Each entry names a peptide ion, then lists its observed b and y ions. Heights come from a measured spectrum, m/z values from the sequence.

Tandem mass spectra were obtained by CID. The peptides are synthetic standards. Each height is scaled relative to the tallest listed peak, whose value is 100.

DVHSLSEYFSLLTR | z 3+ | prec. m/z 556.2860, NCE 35
<pre>
175.119	2 <y1>
195.129	1 <y3 2+>
215.103	2 <b2>
251.671	3 <y4 2+>
276.167	19 <y2>
295.187	7 <y5 2+>
320.158	1 <b6 2+>
368.721	22 <y6 2+>
384.680	9 <b7 2+>
389.251	62 <y3>
439.194	3 <b4>
450.253	21 <y7 2+>
466.211	39 <b8 2+>
502.335	31 <y4>
539.746	100 <b9 2+>
552.278	1 <b5>
583.262	31 <b10 2+>
589.367	74 <y5>
614.832	1 <y10 2+>
639.804	57 <b11 2+>
658.348	2 <y11 2+>
696.346	32 <b12 2+>
726.878	3 <y12 2+>
736.435	28 <y6>
746.870	10 <b13 2+>
768.352	22 <b7>
776.412	1 <y13 2+>
899.499	6 <y7>
931.416	18 <b8>
1028.541	1 <y8>
1078.484	4 <b9>
1165.516	2 <b10>
1278.600	1 <b11>
</pre>

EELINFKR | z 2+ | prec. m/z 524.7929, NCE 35
<pre>
175.119	12 <y1>
259.092	20 <b2>
282.666	2 <y4 2+>
303.214	13 <y2>
339.208	9 <y5 2+>
372.177	17 <b3>
395.750	100 <y6 2+>
437.737	1 <b7 2+>
450.282	20 <y3>
460.272	29 <y7 2+>
485.261	12 <b4>
564.325	81 <y4>
599.304	4 <b5>
677.409	51 <y5>
746.372	3 <b6>
790.493	36 <y6>
874.467	1 <b7>
919.536	1 <y7>
</pre>

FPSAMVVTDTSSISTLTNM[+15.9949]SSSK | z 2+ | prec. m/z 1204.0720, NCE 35
<pre>
403.198	4 <b4>
408.209	6 <y4>
534.238	5 <b5>
555.244	3 <y5>
633.307	20 <b6>
636.311	3 <y12 2+>
669.287	11 <y6>
679.827	1 <y13 2+>
730.351	3 <y14 2+>
732.375	18 <b7>
770.335	40 <y7>
833.423	3 <b8>
838.388	2 <y16 2+>
883.419	15 <y8>
937.457	1 <y18 2+>
948.450	19 <b9>
984.467	22 <y9>
1002.977	3 <y19 2+>
1038.495	3 <y20 2+>
1071.499	100 <y10>
1130.538	6 <y22 2+>
1136.529	10 <b11>
1184.583	12 <y11>
1223.561	2 <b12>
1271.615	38 <y12>
1336.645	16 <b13>
1358.647	24 <y13>
1423.677	6 <b14>
1459.694	43 <y14>
1524.725	2 <b15>
1574.721	33 <y15>
1637.809	9 <b16>
1675.769	84 <y16>
1738.857	3 <b17>
1774.838	48 <y17>
1852.900	3 <b18>
1873.906	18 <y18>
1999.935	2 <b19>
</pre>

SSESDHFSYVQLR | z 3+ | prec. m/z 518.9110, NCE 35
<pre>
175.071	7 <b2>
175.119	7 <y1>
208.634	1 <y3 2+>
258.169	3 <y4 2+>
288.203	3 <y2>
304.114	1 <b3>
322.120	1 <b6 2+>
339.700	2 <y5 2+>
383.216	1 <y6 2+>
391.146	1 <b4>
395.654	1 <b7 2+>
416.262	17 <y3>
439.170	4 <b8 2+>
456.751	3 <y7 2+>
506.173	1 <b5>
515.330	4 <y4>
525.280	2 <y8 2+>
570.236	6 <b10 2+>
582.793	6 <y9 2+>
626.309	37 <y10 2+>
634.265	3 <b11 2+>
643.232	2 <b6>
678.393	8 <y5>
690.807	100 <b12 2+>
690.831	100 <y11 2+>
734.347	12 <y12 2+>
765.425	4 <y6>
790.300	1 <b7>
877.332	3 <b8>
912.494	1 <y7>
1040.396	3 <b9>
1139.464	1 <b10>
1164.580	1 <y9>
1267.523	1 <b11>
</pre>

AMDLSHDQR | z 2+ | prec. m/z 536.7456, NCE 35
<pre>
175.119	6 <y1>
203.085	4 <b2>
278.135	2 <y4 2+>
303.178	100 <y2>
318.112	21 <b3>
321.651	3 <y5 2+>
328.147	1 <b6 2+>
378.193	11 <y6 2+>
385.661	1 <b7 2+>
418.204	8 <y3>
431.196	3 <b4>
435.707	26 <y7 2+>
501.227	10 <y8 2+>
518.228	6 <b5>
555.263	19 <y4>
642.295	41 <y5>
655.287	4 <b6>
755.379	11 <y6>
770.314	100 <b7>
870.406	19 <y7>
898.372	2 <b8>
1001.447	1 <y8>
</pre>

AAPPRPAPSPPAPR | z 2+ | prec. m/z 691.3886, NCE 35
<pre>
240.134	1 <b3>
272.172	5 <y2>
331.193	1 <b7 2+>
337.187	1 <b4>
343.209	2 <y3>
361.203	1 <y7 2+>
379.719	1 <b8 2+>
396.722	1 <y8 2+>
423.235	2 <b9 2+>
440.262	1 <y4>
445.248	1 <y9 2+>
471.761	3 <b10 2+>
493.288	17 <b5>
520.288	9 <b11 2+>
523.299	4 <y10 2+>
537.314	15 <y5>
571.825	2 <y11 2+>
590.341	14 <b6>
604.333	3 <b13 2+>
620.352	58 <y12 2+>
624.346	2 <y6>
661.378	10 <b7>
721.399	11 <y7>
758.431	2 <b8>
792.436	2 <y8>
845.463	13 <b9>
889.489	100 <y9>
942.516	1 <b10>
1039.568	1 <b11>
1045.590	1 <y10>
1110.605	20 <b12>
1142.643	2 <y11>
1207.658	5 <b13>
1239.696	1 <y12>
1310.733	1 <y13>
</pre>

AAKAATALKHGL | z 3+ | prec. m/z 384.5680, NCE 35
<pre>
132.102	4 <y1>
143.081	23 <b2>
189.123	17 <y2>
207.129	1 <b5 2+>
227.642	3 <y4 2+>
257.653	7 <b6 2+>
271.176	6 <b3>
284.184	37 <y5 2+>
293.171	3 <b7 2+>
319.703	30 <y6 2+>
326.182	29 <y3>
342.214	8 <b4>
349.713	1 <b8 2+>
370.227	26 <y7 2+>
405.745	9 <y8 2+>
413.251	13 <b5>
441.264	79 <y9 2+>
454.277	46 <y4>
482.290	22 <b10 2+>
505.311	100 <y10 2+>
510.801	33 <b11 2+>
514.298	17 <b6>
540.830	44 <y11 2+>
567.361	52 <y5>
585.336	34 <b7>
638.398	15 <y6>
698.420	6 <b8>
739.446	2 <y7>
810.483	2 <y8>
826.515	6 <b9>
881.520	3 <y9>
</pre>

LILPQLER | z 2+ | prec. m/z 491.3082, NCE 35
<pre>
175.119	1 <y1>
227.175	48 <b2>
273.156	1 <y4 2+>
304.162	1 <y2>
321.682	9 <y5 2+>
340.259	33 <b3>
378.224	43 <y6 2+>
417.246	1 <y3>
434.766	1 <y7 2+>
437.312	1 <b4>
545.304	1 <y4>
565.371	1 <b5>
642.357	100 <y5>
678.455	1 <b6>
755.441	70 <y6>
807.497	1 <b7>
868.525	1 <y7>
</pre>